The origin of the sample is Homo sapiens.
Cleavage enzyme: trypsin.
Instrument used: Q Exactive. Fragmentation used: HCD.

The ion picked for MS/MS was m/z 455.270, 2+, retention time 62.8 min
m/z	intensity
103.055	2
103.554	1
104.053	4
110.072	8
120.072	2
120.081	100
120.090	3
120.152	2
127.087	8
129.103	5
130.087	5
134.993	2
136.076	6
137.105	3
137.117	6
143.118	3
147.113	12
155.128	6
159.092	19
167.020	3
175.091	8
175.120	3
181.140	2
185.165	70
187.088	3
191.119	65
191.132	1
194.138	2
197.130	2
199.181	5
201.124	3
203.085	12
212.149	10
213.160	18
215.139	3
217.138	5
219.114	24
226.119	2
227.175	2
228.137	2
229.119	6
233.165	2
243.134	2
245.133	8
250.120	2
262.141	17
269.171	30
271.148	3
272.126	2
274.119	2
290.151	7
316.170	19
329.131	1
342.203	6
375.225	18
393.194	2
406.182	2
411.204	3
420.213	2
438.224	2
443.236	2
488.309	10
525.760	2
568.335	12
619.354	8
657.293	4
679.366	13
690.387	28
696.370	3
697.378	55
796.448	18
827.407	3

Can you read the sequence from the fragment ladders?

Precursor m/z 455.270 at 2+ works out to 908.525 Da neutral mass.

y series, C-terminal residue first, counted from water plus a proton (19.018):
y1 155.128: +136.110 = K(+8.01)
y2 212.149: +57.021 = G
y3 269.171: +57.022 = G
y5 568.335: +299.164 = a mass that would fit L/I + W
y6 697.378: +129.043 = E
y7 796.448: +99.070 = V
From the final y ion to the full peptide (MH+): 113.08 = L/I

b ladder, read from the N-terminal end, beginning with a proton (1.007):
b2 213.160: +212.153 = a mass that would fit L/I + V
b3 342.203: +129.043 = E

So far the sequence reads LVE(299.164 Da)GGK[+8.0142], with masses in place of the unread parts. Read L as L or I.

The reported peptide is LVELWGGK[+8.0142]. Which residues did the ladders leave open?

LW accounts for the 299.164 gap (calc. 299.163).
Whole peptide: calculated 908.521 Da, measured 908.525.

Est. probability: 0.99
Ions assigned:
y1-H2O 137.117
y1 155.128
imm W 159.092
a2 185.165
y2-H2O 194.138
y2 212.149
b2 213.160
y3 269.171
b3 342.203
y4-NH3 438.224
y5 568.335
y6-H2O 679.366
y6 697.378
y7 796.448